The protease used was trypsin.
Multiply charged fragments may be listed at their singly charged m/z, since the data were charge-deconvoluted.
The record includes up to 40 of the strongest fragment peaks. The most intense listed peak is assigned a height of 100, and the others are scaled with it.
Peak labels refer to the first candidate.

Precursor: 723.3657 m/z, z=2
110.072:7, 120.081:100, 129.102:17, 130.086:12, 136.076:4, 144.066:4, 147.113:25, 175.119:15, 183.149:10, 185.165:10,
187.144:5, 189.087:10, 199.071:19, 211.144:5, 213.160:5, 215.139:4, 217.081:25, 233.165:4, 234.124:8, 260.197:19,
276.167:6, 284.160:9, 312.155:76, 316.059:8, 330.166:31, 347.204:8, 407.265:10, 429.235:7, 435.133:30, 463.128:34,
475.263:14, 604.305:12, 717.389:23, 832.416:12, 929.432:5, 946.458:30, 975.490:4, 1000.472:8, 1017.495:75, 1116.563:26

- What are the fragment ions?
  175.12: y1
276.17: y2
347.20: y3
475.26: y4
604.31: y5
717.39: y6
832.42: y7
946.46: y8
1017.50: y9
1116.56: y10
217.08: b2
330.17: b3
429.24: b4
929.43: y8-NH3
1000.47: y9-NH3
199.07: b2-H2O
312.16: b3-H2O
189.09: a2
185.17: internal LV-CO
187.14: internal TL-CO
213.16: internal LV
215.14: internal TL

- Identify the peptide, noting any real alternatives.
  DTLVANDLEQATR
Confidence in the match: almost certain

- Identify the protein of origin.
  Structural maintenance of chromosomes protein (SFRICE_007152, A0A2H1V4J8, Spodoptera frugiperda), residues 705 to 717; it is shared, with other genes numbering 1.

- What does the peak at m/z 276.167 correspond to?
  At m/z 276.167 the ion is y2, which denotes the last 2 residues (TR), charge 1+.

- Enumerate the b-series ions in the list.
  b2, b3 and b4.

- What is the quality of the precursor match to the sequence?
  The error is +0.7 ppm, given a calculated m/z of 723.3652.